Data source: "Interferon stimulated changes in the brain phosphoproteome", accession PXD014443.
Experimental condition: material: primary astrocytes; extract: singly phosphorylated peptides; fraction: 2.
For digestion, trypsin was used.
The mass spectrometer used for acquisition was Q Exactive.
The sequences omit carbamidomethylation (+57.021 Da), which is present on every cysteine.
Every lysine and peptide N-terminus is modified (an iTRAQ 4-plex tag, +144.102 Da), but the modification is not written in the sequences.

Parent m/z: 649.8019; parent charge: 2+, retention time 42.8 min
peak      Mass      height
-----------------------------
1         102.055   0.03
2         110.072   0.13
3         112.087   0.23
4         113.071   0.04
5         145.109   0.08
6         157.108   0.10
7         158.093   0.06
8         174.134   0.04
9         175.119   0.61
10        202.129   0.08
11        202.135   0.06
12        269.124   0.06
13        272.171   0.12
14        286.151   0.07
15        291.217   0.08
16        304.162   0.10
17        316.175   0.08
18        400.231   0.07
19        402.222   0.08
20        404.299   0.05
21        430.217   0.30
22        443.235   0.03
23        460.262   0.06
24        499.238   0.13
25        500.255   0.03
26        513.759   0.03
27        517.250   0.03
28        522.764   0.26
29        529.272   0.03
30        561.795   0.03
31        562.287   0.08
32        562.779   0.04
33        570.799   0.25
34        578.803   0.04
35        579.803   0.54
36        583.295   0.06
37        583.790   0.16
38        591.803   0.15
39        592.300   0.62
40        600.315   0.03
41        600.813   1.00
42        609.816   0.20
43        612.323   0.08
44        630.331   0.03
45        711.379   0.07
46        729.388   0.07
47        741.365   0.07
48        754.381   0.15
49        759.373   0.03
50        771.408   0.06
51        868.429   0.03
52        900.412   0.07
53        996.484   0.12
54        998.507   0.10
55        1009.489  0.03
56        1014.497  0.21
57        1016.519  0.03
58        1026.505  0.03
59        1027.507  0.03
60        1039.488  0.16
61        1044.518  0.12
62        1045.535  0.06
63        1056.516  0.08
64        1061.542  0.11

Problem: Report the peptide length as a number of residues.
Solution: Residues: 9.

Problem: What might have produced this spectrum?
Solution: GNNS(+79.97)LERER
Conf.: very high, 99%
Other contenders: none

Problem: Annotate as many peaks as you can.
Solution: y1+ = 175.119, y2+ = 304.162, y3+ = 460.262, b1+ = 202.129, b2+ = 316.175, b3+ = 430.217, y1-H2O+ = 157.108, y1-NH3+ = 158.093, y2-H2O+ = 286.151, y3-NH3+ = 443.235, y6-H3PO4+ = 771.408, y8-H3PO4++ = 500.255, b4-H3PO4+ = 499.238, b5-H3PO4+ = 612.323, b6-H3PO4+ = 741.365, b8-H3PO4+ = 1026.505, b8-H3PO4++ = 513.759, a1+ = 174.134, a3+ = 402.222, prec-H3PO4++ = 600.813, imm. E = 102.055, imm. R-NH3 = 112.087, intact tag = 145.109, b8-H3PO4+ isotope = 1027.507

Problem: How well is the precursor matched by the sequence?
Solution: Since the calculated m/z is 649.8022, the error works out to -0.4 ppm.